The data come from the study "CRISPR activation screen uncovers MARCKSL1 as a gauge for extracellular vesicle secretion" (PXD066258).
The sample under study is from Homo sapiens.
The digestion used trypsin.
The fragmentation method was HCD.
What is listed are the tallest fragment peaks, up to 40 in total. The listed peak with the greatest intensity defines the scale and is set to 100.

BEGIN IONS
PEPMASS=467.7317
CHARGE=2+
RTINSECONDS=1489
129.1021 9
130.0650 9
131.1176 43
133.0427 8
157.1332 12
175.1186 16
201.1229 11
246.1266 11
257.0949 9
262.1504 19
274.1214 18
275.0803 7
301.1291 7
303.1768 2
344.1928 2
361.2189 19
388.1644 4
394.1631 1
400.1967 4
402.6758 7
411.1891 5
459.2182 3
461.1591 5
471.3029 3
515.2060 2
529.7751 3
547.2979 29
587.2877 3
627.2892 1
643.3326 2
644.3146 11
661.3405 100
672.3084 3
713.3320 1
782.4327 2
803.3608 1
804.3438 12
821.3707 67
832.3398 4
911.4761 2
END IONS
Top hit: LC[+57.0215]NWVSR
Confidence: very strong, 99%
Modifications: carbamidomethylation on C2
Molecular formula: C40H63N13O11S
Calculated mass: 933.4491 Da
Mass error: -0.2 ppm
Backbone bonds with an ion: 6 of 6
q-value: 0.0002
Protein match: Eukaryotic translation initiation factor 4 gamma 3 (EIF4G3, O43432)
Protein positions: 981-987
Observed mass: 933.449 Da
Residues whose order the peaks leave open: none
Ion assignments: 175.1186 = y1; 262.1504 = y2; 361.2189 = y3; 547.2979 = y4; 661.3405 = y5; 821.3707 = y6; 411.1891 = y6^2; 274.1214 = b2; 388.1644 = b3; 344.1928 = y3-NH3; 643.3326 = y5-H2O; 644.3146 = y5-NH3; 803.3608 = y6-H2O; 804.3438 = y6-NH3; 402.6758 = y6-NH3^2; 246.1266 = a2; 459.2182 = parent-NH3^2; 275.0803 = internal C[+57.0215]N; 301.1291 = internal NW; 400.1967 = internal NWV; 461.1591 = internal C[+57.0215]NW; 133.0427 = imm. C(cam)